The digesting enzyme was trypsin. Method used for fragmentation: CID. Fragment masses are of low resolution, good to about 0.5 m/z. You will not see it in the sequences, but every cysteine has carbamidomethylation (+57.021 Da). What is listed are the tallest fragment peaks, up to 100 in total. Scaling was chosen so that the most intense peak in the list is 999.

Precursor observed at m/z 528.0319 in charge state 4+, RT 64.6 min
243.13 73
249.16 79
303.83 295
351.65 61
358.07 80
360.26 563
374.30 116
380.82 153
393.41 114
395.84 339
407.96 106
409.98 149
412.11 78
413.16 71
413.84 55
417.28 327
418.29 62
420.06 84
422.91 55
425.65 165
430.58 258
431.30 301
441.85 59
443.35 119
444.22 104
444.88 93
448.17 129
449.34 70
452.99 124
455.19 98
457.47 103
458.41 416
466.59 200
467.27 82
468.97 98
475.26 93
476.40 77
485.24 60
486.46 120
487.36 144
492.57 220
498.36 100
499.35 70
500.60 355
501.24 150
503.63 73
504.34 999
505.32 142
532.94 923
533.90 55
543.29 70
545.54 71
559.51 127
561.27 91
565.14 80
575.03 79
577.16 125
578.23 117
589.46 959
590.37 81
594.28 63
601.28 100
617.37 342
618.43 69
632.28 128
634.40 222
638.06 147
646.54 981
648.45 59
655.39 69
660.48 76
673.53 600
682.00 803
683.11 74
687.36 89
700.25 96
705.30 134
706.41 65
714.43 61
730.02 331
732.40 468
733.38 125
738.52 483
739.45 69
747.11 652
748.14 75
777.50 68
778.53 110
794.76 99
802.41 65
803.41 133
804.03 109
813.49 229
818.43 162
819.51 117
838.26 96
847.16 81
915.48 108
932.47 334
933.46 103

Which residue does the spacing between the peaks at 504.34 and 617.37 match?
The distance between the peaks is 113.03, which fits the residue mass of leucine or isoleucine (L/I), 113.08.

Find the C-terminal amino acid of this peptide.
Arginine (R).

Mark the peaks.
* 417.28 = y3 +LER
* 504.34 = y4 +S
* 617.37 = y5 +I
* 732.40 = y6 +D
* 532.94 = y9(2+) +GFK
* 589.46 = y10(2+) +L
* 646.54 = y11(2+) +N
* 682.00 = y12(2+) +A
* 738.52 = y13(2+) +I
* 358.07 = b3 +GYH
* 634.40 = b5 +YI
* 374.30 = b6(2+) +I
* 818.43 = b7 +A
* 932.47 = b8 +N
* 747.11 = b13(2+)
* 803.41 = b14(2+) +I
* 847.16 = b15(2+) +S
* 714.43 = y6-H2O
* 915.48 = b8-NH3
* 418.29 = y3 13C
* 505.32 = y4 13C
* 618.43 = y5 13C
* 733.38 = y6 13C
* 933.46 = b8 13C

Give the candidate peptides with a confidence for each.
GYHYIIANLGFKDISLER - very strong, 99%

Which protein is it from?
Glutamate receptor 4 (Gria4, Q9Z2W8, Mus musculus), residues 234 to 251; it is shared, with other genes numbering 2.